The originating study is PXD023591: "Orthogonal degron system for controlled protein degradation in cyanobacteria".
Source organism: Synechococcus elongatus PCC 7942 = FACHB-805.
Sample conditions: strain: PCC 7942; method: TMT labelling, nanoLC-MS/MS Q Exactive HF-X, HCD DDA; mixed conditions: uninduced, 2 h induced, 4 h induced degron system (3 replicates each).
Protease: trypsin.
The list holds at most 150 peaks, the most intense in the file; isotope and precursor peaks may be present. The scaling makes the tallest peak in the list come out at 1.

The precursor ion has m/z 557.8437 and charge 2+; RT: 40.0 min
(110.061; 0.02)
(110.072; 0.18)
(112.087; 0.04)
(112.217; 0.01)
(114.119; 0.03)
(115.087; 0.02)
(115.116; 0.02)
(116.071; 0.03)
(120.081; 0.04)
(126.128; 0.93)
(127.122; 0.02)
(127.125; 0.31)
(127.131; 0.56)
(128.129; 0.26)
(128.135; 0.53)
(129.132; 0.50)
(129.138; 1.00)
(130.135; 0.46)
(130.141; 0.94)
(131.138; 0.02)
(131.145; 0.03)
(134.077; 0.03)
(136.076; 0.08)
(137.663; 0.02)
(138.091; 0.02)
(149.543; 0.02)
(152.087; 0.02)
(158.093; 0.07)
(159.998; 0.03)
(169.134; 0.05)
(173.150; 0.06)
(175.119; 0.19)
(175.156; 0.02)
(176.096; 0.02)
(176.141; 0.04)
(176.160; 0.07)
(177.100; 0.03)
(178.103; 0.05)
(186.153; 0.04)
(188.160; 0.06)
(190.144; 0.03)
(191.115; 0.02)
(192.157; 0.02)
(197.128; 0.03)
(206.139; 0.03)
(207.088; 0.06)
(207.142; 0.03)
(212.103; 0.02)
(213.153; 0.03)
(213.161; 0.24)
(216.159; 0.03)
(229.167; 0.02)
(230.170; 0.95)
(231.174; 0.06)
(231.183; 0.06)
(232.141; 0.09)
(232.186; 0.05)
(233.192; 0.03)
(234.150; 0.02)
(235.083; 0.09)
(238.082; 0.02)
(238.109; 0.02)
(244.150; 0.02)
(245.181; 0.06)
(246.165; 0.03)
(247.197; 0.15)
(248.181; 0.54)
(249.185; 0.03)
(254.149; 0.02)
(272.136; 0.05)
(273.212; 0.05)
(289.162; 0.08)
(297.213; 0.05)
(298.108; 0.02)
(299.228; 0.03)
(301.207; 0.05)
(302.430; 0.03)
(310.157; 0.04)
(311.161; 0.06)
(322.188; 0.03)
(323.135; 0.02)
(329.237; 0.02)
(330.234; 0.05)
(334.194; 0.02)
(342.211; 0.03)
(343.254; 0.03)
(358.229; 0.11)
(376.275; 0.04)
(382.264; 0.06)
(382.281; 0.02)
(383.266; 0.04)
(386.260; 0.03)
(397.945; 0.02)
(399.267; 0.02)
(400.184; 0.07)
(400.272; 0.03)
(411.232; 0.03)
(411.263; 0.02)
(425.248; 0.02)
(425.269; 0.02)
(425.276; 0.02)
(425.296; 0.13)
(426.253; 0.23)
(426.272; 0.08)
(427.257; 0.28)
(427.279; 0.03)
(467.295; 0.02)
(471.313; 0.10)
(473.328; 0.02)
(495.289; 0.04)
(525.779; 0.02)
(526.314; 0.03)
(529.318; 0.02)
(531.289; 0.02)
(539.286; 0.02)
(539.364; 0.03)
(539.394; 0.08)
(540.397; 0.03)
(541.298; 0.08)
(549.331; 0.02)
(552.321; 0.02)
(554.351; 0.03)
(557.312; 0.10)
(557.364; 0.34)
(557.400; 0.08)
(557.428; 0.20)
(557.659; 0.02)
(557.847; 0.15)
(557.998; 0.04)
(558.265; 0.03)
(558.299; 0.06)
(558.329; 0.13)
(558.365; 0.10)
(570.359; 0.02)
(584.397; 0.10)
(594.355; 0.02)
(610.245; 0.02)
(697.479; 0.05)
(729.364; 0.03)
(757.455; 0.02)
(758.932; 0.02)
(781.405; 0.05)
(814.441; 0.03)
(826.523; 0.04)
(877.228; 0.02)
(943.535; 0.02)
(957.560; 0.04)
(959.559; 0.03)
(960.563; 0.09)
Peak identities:
129.138: reporter
230.170: tag ion
130.141: reporter
126.128: reporter
127.131: reporter
128.135: reporter
129.132: reporter
130.135: reporter
127.125: reporter
128.129: reporter
175.119: y1
557.847: prec^2
358.229: b1
471.313: b2
584.397: b3
289.162: y2
158.093: y1-NH3
231.174: tag ion isotope
330.234: a1
272.136: y2-NH3
697.479: b4
112.087: R-NH3 immonium
826.523: b5
131.145: reporter
757.455: y6
131.138: reporter
531.289: y4
549.331: prec-NH3^2
127.122: reporter
Best candidate: [TMT6plex]-QLLLENR (confidence 0.90)
Error: +1.7 ppm
Matched intensity: 55%
Bond coverage: 6 of 6
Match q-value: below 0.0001
Protein: ATP-dependent zinc metalloprotease FtsH (ftsH, Q31PJ1)
Organism: Synechococcus elongatus